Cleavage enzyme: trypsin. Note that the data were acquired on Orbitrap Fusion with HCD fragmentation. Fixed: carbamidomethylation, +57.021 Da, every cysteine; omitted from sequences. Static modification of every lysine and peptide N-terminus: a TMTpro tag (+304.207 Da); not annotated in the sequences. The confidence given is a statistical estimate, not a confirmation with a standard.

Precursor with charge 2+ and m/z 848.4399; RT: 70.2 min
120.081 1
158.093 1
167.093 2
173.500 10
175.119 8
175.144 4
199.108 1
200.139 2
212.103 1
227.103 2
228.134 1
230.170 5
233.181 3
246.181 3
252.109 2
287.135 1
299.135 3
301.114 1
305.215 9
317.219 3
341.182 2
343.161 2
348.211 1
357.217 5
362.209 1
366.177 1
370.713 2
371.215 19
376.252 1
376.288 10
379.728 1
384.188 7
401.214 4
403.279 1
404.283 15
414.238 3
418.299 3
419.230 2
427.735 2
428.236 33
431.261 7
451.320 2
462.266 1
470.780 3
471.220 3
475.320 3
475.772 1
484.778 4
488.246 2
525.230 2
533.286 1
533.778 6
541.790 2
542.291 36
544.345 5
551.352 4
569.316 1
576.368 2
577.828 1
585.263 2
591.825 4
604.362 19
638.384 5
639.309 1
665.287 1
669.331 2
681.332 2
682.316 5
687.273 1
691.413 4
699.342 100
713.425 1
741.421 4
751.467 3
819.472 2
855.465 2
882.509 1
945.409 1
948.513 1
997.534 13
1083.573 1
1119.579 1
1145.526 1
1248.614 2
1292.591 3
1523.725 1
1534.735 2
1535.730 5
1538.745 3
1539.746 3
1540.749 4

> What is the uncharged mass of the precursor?
That works out to 1694.865 Da: (m/z − 1.00728) × 2.

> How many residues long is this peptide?
Its length is 12 residues.

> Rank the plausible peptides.
VFSLMDPNSPER
Estimated probability: 0.99
Competing matches: n/a

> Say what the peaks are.
mz,ion
175.119,y1
401.214,y3
488.246,y4
699.342,y6
945.409,y8
1145.526,y10
1292.591,y11
404.283,b1
551.352,b2
638.384,b3
751.467,b4
882.509,b5
997.534,b6
158.093,y1-NH3
287.135,y2-NH3
384.188,y3-NH3
471.220,y4-NH3
585.263,y5-NH3
681.332,y6-H2O
682.316,y6-NH3
376.288,a1
199.108,internal-PE-CO
212.103,internal-PN
227.103,internal-PE
299.135,internal-PNS
525.230,internal-PNSPE
120.081,F immonium
305.215,whole tag

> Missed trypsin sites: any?
No.

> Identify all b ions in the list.
b1, b2, b3, b4, b5 and b6.